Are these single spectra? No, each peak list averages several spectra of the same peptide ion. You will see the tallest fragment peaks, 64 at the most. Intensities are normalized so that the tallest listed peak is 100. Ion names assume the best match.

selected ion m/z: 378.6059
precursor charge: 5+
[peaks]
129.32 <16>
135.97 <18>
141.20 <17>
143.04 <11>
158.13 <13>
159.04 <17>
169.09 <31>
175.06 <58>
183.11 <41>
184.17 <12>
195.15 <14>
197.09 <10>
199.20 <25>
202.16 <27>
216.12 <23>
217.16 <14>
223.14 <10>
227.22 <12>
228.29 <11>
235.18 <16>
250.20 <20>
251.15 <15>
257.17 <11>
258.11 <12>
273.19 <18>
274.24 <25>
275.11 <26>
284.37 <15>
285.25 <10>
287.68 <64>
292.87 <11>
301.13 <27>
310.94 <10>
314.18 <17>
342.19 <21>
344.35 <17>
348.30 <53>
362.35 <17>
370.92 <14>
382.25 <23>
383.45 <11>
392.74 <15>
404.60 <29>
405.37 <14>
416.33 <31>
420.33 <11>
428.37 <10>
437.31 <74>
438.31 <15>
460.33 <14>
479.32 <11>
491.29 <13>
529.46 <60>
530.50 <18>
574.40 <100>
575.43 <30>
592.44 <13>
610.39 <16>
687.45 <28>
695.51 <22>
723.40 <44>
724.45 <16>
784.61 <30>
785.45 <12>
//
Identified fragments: 175.06 is y1 | 274.24 is y2 | 437.31 is y3 | 574.40 is y4 | 287.68 is y4²⁺ | 687.45 is y5 | 784.61 is y6 | 382.25 is b3 | 723.40 is b6 | 362.35 is b6²⁺ | 158.13 is y1-NH3 | 257.17 is y2-NH3 | 227.22 is b2-H2O | 491.29 is a4 | 438.31 is y3 13C | 575.43 is y4 13C | 724.45 is b6 13C | 785.45 is y6 13C
Suggested sequence: LMHHGFITPAPLHYVR
Certainty: 99%
Also possible: nothing close
Modified residues: none; Calculated monoisotopic mass: 1887.9930 Da; Intensity explained: 40%; Order not shown by the fragments: L1-H3, H4-F6, I7-A10

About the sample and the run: Derived from Zea mays. Fragmentation | HCD. Low-resolution MS/MS; allow 0.5 m/z on fragment masses.